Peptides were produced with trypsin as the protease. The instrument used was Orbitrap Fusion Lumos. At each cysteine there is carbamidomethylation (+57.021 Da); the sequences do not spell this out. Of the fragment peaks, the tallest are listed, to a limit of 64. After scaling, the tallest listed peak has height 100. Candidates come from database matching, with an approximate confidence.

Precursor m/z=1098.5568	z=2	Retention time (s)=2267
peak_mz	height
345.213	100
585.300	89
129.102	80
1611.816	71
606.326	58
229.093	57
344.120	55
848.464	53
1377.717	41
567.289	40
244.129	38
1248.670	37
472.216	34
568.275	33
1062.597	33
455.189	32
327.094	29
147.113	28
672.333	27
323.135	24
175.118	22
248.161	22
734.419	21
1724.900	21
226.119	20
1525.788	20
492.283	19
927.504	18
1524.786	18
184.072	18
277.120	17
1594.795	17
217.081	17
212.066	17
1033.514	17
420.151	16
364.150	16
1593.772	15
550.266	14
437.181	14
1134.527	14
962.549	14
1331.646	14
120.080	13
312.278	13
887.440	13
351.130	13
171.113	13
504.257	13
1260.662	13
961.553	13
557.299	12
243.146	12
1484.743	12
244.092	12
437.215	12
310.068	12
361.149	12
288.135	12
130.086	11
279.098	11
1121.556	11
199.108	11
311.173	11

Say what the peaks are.
147.113 (y1 +K); 248.161 (y2 +T); 345.213 (y3 +P); 492.283 (y4 +F); 606.326 (y6 +GG); 734.419 (y7 +K); 848.464 (y8 +N); 961.553 (y9 +I); 1062.597 (y10 +T); 1248.670 (y11 +W); 1377.717 (y12 +E); 1524.786 (y13 +F); 1611.816 (y14 +S); 1724.900 (y15 +I); 229.093 (b2 +NN); 344.120 (b3 +D); 472.216 (b4 +K); 585.300 (b5 +I); 672.333 (b6 +S); 1134.527 (b9 +FEW); 129.102 (y1-H2O); 130.086 (y1-NH3); 1594.795 (y14-NH3); 212.066 (b2-NH3); 327.094 (b3-NH3); 455.189 (b4-NH3); 567.289 (b5-H2O); 568.275 (b5-NH3); 171.113 (internal PT-CO); 199.108 (internal PT); 243.146 (internal NK); 244.129 (internal DK); 277.120 (internal FE); 288.135 (internal WT); 364.150 (internal SFE); 120.080 (imm F); 962.549 (y9 13C); 1525.788 (y13 13C)

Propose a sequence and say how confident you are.
NNDKISFEWTINKGGFPTK - 99%

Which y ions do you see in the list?
y1, y2, y3, y4, y6, y7, y8, y9, y10, y11, y12, y13, y14 and y15.

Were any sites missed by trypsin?
2 skipped, after K4 and K13.

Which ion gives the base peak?
At m/z 345.213 the ion is y3, which denotes the last 3 residues (PTK), charge 1+.